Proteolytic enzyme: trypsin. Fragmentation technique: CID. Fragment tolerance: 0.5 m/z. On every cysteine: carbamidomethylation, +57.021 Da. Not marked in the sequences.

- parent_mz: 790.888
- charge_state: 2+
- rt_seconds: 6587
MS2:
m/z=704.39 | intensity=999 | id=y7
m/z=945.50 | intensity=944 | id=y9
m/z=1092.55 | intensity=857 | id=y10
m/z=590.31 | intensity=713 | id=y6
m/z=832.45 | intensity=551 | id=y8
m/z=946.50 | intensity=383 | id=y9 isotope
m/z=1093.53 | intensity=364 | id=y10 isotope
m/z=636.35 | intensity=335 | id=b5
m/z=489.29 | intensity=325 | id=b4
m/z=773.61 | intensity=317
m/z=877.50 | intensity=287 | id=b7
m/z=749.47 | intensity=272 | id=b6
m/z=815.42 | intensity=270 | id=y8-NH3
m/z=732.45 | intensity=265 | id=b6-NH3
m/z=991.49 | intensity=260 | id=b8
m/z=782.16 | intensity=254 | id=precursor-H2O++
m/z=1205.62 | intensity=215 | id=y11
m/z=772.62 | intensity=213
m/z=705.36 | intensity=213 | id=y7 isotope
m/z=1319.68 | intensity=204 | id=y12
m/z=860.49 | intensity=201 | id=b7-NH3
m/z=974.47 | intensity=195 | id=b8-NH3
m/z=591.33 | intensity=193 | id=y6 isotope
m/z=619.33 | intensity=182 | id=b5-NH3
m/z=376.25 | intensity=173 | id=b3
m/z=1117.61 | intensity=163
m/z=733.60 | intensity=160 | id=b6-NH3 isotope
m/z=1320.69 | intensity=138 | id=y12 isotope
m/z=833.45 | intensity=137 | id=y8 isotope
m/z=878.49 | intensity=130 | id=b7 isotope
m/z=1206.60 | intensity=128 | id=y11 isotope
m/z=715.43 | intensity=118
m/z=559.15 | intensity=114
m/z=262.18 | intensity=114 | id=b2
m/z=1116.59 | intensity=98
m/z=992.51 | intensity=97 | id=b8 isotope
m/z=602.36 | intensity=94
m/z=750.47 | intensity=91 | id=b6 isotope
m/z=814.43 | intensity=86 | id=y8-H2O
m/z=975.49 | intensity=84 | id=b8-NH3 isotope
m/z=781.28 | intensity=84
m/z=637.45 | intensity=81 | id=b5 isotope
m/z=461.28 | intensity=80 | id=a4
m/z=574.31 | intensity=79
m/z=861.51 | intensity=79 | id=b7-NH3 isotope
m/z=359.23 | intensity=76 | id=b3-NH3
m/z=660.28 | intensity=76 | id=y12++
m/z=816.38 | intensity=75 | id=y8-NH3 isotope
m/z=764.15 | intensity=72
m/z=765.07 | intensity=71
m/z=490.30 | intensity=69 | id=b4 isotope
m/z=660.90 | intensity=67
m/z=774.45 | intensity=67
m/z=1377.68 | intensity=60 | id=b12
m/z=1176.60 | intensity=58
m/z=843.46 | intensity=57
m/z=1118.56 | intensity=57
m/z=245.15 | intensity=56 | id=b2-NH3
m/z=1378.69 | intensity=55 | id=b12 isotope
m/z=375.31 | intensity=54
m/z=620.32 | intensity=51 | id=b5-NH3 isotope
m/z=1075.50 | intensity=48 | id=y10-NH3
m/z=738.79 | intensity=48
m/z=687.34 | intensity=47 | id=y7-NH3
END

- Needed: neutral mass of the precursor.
  1579.761 Da, where the mass equals 2 times (m/z − 1.00728).

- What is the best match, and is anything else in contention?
  * NFNLFLQNPSSDGK (99%)